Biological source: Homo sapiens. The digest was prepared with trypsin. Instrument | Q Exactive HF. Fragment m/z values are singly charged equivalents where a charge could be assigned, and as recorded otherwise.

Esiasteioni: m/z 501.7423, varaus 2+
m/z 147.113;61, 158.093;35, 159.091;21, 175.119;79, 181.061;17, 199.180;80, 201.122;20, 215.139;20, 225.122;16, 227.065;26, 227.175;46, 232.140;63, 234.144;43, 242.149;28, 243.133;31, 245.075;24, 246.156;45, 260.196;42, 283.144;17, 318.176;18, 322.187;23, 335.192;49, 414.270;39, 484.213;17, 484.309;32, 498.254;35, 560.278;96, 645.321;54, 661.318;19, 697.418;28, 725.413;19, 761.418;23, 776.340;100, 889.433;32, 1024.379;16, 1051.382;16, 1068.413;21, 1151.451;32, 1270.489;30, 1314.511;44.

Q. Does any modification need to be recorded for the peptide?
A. No modification to report.

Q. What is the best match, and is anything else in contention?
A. EDIFYTSK - confident, 99%

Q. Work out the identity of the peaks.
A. 147.113 (y1), 227.065 (b2-H2O), 234.144 (y2), 245.075 (b2), 335.192 (y3), 498.254 (y4), 645.321 (y5)

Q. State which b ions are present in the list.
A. b2.

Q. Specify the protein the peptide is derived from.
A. Aldo-keto reductase family 1 member C1 (AKR1C1, Q04828), residues 77 to 84 (not unique: other genes encoding it, 3).

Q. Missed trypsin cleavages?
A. No.